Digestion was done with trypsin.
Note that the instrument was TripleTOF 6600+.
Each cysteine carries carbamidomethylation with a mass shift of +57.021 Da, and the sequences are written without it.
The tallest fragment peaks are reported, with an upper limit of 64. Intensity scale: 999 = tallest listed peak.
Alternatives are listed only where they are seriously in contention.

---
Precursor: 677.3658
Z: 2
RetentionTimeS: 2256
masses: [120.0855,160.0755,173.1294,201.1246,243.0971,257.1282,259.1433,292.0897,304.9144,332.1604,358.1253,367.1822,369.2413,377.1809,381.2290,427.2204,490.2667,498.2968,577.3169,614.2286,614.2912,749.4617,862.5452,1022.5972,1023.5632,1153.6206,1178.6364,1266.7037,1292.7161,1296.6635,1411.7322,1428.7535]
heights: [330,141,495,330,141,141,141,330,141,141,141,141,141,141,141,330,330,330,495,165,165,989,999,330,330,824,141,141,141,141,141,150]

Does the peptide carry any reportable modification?
None to report.

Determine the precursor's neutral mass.
1352.717 Da [(m/z − 1.00728) × 2].

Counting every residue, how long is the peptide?
Its length is 11 residues.

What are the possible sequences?
SIMCLLVNYIK 0.99

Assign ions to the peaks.
749.46: y6
862.55: y7
1153.62: y9
577.32: y9 2+
1266.70: y10
201.12: b2
173.13: a2
490.27: internal LVNY

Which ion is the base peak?
The ion at m/z 862.5452 is y7, corresponding to the last 7 residues (LLVNYIK), charge 1+.

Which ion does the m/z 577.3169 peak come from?
For m/z 577.3169, the assignment is y9 2+: the last 9 residues (MCLLVNYIK), charge 2+.

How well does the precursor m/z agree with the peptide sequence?
The calculated m/z is 677.3671, so the error is -1.9 ppm.